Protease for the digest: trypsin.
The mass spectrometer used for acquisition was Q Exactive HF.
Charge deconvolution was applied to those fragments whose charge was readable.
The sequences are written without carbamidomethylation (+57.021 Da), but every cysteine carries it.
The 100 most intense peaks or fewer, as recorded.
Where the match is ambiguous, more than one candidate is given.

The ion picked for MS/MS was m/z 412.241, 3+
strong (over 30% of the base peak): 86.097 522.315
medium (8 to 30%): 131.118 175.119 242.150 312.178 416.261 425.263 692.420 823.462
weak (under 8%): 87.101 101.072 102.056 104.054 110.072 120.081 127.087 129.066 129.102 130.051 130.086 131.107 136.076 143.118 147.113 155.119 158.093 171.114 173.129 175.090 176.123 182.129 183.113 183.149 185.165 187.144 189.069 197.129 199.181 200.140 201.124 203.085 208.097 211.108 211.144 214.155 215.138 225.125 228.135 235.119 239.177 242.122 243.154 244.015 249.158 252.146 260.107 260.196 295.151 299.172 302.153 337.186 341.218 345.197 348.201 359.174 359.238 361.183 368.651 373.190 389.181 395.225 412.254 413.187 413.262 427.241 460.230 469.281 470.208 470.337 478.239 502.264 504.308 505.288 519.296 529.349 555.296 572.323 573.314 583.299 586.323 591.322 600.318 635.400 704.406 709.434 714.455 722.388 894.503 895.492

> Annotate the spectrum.
imm. L/I = 86.097, imm. L/I iso1 = 87.101, imm. Q = 101.072, imm. M = 104.054, imm. H = 110.072, internal VA-CO = 143.118, y1-NH3 = 158.093, internal VA = 171.114, internal AM-CO = 175.090, y1 = 175.119, y1 iso1 = 176.123, internal IP-CO = 183.149, internal MG = 189.069, internal QV-CO = 200.140, internal AM = 203.085, internal IP = 211.144, a2 = 214.155, b2-NH3 = 225.125, internal QV = 228.135, b2 = 242.150, b2 iso1 = 243.154, internal AMG = 260.107, y2-NH3 = 295.151, internal QVA = 299.172, internal VAM = 302.153, y2 = 312.178, b3 = 341.218, internal PLH = 348.201, internal VAMG = 359.174, internal AMGI = 373.190, b4-NH3 = 395.225, y3 = 425.263, y4-H2O = 504.308, y4-NH3 = 505.288, y4 = 522.315, a6 = 572.323, b6 = 600.318, y5 = 635.400, y6 = 692.420, y7 = 823.462, y8 = 894.503

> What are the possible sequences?
LQVAMGIPLHR
Probability correct: 99%